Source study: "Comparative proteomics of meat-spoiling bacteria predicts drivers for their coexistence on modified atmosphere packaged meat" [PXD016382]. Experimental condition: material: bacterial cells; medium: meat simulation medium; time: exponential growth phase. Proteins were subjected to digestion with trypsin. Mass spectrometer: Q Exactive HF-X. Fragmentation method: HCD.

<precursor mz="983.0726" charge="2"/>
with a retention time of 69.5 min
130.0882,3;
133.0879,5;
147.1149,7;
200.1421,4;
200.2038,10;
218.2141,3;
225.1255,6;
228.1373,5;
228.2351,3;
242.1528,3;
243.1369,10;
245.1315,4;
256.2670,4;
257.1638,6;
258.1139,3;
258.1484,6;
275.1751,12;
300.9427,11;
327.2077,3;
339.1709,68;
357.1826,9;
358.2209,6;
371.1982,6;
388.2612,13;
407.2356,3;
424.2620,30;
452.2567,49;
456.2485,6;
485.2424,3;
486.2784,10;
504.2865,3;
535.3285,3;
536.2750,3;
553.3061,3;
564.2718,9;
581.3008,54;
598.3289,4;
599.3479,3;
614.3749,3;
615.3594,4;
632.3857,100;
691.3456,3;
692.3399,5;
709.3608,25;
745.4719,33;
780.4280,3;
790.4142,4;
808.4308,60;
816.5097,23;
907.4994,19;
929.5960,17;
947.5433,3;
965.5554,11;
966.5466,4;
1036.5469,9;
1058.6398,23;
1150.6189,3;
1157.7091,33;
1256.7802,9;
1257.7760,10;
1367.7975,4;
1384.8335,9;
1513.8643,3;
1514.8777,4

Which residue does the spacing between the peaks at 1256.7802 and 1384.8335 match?
Delta = 128.0533; match: glutamine (Q) (residue mass 128.0586).

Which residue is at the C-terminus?
Lysine [K].

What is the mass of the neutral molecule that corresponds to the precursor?
1964.131 Da, from (m/z − 1.00728) × 2.

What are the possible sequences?
[Gln->pyro-Glu]-QLNLEQVVELALPFLQK (firm, 99%)

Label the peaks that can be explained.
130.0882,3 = y1-NH3+;
133.0879,5 = none;
147.1149,7 = y1+;
200.1421,4 = internal-LN-CO;
200.2038,10 = none;
218.2141,3 = none;
225.1255,6 = b2+;
228.1373,5 = internal-LN;
228.2351,3 = none;
242.1528,3 = internal-LQ;
243.1369,10 = internal-LE;
245.1315,4 = internal-PF;
256.2670,4 = none;
257.1638,6 = y2-H2O+;
258.1139,3 = internal-EQ;
258.1484,6 = y2-NH3+;
275.1751,12 = y2+;
300.9427,11 = none;
327.2077,3 = internal-QVV;
339.1709,68 = b3+;
357.1826,9 = internal-NLE;
358.2209,6 = none;
371.1982,6 = internal-LEQ;
388.2612,13 = y3+;
407.2356,3 = none;
424.2620,30 = a4+;
452.2567,49 = b4+;
456.2485,6 = internal-EQVV;
485.2424,3 = internal-NLEQ;
486.2784,10 = internal-PFLQ;
504.2865,3 = none;
535.3285,3 = y4+;
536.2750,3 = none;
553.3061,3 = a5+;
564.2718,9 = b5-NH3+;
581.3008,54 = b5+;
598.3289,4 = none;
599.3479,3 = none;
614.3749,3 = none;
615.3594,4 = y5-NH3+;
632.3857,100 = y5+;
691.3456,3 = b6-H2O+;
692.3399,5 = b6-NH3+;
709.3608,25 = b6+;
745.4719,33 = y6+;
780.4280,3 = none;
790.4142,4 = b7-H2O+;
808.4308,60 = b7+;
816.5097,23 = y7+;
907.4994,19 = b8+;
929.5960,17 = y8+;
947.5433,3 = none;
965.5554,11 = none;
966.5466,4 = none;
1036.5469,9 = b9+;
1058.6398,23 = y9+;
1150.6189,3 = none;
1157.7091,33 = y10+;
1256.7802,9 = y11+;
1257.7760,10 = y11+ 13C;
1367.7975,4 = none;
1384.8335,9 = y12+;
1513.8643,3 = none;
1514.8777,4 = none

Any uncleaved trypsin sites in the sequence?
Count: 0.

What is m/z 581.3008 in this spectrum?
The m/z 581.3008 peak is b5+, meaning the first 5 residues (QLNLE), charge 1+.

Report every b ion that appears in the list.
b2, b3, b4, b5, b6, b7, b8 and b9.

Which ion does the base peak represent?
m/z 632.3857, ion y5+, the last 5 residues (PFLQK), charge 1+.